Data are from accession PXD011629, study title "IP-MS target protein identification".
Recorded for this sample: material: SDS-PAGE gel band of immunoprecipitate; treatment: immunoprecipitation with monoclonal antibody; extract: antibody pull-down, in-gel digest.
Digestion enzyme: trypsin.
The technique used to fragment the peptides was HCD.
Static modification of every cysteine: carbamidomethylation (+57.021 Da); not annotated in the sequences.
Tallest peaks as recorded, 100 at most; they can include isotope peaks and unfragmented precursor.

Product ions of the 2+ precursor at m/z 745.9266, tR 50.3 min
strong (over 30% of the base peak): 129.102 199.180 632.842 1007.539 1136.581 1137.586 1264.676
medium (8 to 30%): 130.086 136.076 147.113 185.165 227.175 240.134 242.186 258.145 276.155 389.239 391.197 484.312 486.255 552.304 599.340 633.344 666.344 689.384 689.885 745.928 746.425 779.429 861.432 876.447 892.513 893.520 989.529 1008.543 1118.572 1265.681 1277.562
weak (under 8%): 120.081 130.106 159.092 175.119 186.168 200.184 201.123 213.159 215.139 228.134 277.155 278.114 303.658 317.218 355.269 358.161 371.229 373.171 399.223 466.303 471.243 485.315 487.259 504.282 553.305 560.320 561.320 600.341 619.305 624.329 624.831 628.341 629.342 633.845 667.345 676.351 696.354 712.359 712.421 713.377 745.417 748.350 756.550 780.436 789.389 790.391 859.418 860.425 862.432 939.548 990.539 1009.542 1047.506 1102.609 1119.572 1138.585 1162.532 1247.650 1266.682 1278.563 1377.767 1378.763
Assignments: 129.102 = y1-H2O; 130.086 = y1-NH3; 130.106 = y1-H2O 13C; 136.076 = imm(Y); 147.113 = y1; 199.180 = a2; 200.184 = a2 13C; 227.175 = b2; 228.134 = int LN; 242.186 = int LK; 258.145 = y2-H2O; 276.155 = y2; 277.155 = int YL; 278.114 = int NY; 355.269 = b3; 358.161 = int EDI; 371.229 = y3-H2O; 373.171 = int KED; 389.239 = y3; 391.197 = int LNY; 466.303 = b4-H2O; 471.243 = int EDIL; 484.312 = b4; 485.315 = b4 13C; 486.255 = int LKED; 487.259 = int LKED 13C; 504.282 = int ILNY; 552.304 = y4; 553.305 = y4 13C; 599.340 = b5; 600.341 = b5 13C; 624.329 = y10-NH3 2+; 624.831 = y10-NH3 2+ 13C; 632.842 = y10 2+; 633.344 = y10 2+ 13C; 633.845 = y10 2+ 13C2; 666.344 = y5; 667.345 = y5 13C; 689.384 = y11 2+; 689.885 = y11 2+ 13C; 712.421 = b6; 745.928 = prec 2+; 746.425 = prec 2+ 13C; 779.429 = y6; 780.436 = y6 13C; 892.513 = y7; 893.520 = y7 13C; 939.548 = b8; 989.529 = y8-H2O; 990.539 = y8-H2O 13C; 1007.539 = y8; 1008.543 = y8 13C; 1009.542 = y8 13C2; 1102.609 = b9; 1118.572 = y9-H2O; 1119.572 = y9-H2O 13C; 1136.581 = y9; 1137.586 = y9 13C; 1138.585 = y9 13C2; 1247.650 = y10-NH3; 1264.676 = y10; 1265.681 = y10 13C; 1266.682 = y10 13C2; 1377.767 = y11; 1378.763 = y11 13C
Sequence: ILKEDILNYLEK
Confidence: 0.99
Elemental formula: C69H115N15O21
Calculated mass: 1489.8392 Da
Mass error: -0.4 ppm
Explained intensity: 81%
Backbone bonds with an ion: 11 of 11
Source protein: Lipoamide acyltransferase component of branched-chain alpha-keto acid dehydrogenase complex, mitochondrial (DBT, P11182)
Residues: 200-211
Species: Homo sapiens
Residues the ladder does not order: none
Likely interfering peptide: IVDDWANDGWGLK [z=2] - 213.159 = b2; 317.218 = y3; 560.320 = y5; 789.389 = y7; 860.425 = y8